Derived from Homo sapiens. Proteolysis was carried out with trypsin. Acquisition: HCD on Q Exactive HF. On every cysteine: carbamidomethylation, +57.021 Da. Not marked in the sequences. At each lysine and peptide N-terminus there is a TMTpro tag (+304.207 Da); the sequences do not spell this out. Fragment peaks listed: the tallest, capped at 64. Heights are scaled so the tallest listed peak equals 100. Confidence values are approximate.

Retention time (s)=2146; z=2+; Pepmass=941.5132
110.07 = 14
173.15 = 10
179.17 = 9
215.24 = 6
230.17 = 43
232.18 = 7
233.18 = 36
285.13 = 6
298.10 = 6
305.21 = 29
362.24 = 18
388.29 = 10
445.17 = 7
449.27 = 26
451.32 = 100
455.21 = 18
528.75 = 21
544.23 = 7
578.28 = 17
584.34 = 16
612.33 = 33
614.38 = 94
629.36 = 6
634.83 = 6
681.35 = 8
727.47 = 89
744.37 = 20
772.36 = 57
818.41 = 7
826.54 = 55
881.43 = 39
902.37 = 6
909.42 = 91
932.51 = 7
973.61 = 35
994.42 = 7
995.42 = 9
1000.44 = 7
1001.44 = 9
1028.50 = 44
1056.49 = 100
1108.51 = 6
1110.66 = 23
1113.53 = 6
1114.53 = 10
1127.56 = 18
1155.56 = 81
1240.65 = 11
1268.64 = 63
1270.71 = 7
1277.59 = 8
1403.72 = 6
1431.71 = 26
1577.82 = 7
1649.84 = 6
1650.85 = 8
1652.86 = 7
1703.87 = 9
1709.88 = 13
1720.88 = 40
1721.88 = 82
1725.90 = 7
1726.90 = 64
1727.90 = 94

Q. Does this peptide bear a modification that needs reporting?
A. No, there is none to report.

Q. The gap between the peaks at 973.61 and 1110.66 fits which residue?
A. Peak-to-peak difference 137.05; matches histidine (H), residue mass 137.06.

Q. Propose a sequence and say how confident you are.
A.
  GSYCHFVLYK	almost certain, 99%

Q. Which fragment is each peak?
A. 451.32 (y(1)) | 614.38 (y(2)) | 727.47 (y(3)) | 826.54 (y(4)) | 973.61 (y(5)) | 1110.66 (y(6)) | 362.24 (b(1)) | 449.27 (b(2)) | 612.33 (b(3)) | 772.36 (b(4)) | 909.42 (b(5)) | 455.21 (b(5)^2+) | 1056.49 (b(6)) | 528.75 (b(6)^2+) | 1155.56 (b(7)) | 578.28 (b(7)^2+) | 1268.64 (b(8)) | 634.83 (b(8)^2+) | 1431.71 (b(9)) | 584.34 (a(3)) | 744.37 (a(4)) | 881.43 (a(5)) | 1028.50 (a(6)) | 1127.56 (a(7)) | 1240.65 (a(8)) | 1403.72 (a(9)) | 932.51 (prec-H2O^2+) | 285.13 (int. HF) | 298.10 (int. CH) | 445.17 (int. CHF) | 544.23 (int. CHFV) | 110.07 (imm(H)) | 305.21 (cleaved tag)

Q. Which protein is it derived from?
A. Pseudouridylate synthase 7 homolog (PUS7, Q96PZ0), residues 255 to 264.

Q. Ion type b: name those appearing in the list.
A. b1, b2, b3, b4, b5, b6, b7, b8 and b9.